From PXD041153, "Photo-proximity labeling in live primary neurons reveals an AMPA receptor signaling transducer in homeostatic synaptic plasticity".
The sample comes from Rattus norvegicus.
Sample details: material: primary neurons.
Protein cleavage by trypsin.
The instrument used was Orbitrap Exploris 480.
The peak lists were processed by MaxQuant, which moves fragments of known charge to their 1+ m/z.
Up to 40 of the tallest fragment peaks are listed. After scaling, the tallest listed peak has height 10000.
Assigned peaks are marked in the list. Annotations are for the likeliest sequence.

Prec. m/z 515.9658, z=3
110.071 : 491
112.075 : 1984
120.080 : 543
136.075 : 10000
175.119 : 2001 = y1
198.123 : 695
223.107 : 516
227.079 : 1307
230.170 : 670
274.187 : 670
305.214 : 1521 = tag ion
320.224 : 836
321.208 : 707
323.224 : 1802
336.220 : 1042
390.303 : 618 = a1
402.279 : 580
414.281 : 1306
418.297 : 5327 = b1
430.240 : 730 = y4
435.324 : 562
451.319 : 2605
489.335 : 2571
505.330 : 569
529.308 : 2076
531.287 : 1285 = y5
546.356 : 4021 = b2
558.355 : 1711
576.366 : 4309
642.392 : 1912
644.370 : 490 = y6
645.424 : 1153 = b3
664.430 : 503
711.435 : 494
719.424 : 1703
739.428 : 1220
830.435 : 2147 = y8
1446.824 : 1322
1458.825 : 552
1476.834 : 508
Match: (tmtpro)-LQVAGEITTGPR (prob. 0.90)
Mods: a TMTpro tag on the N-terminus | Matched intensity: 30% | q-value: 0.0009 | Measured neutral mass: 1544.876 Da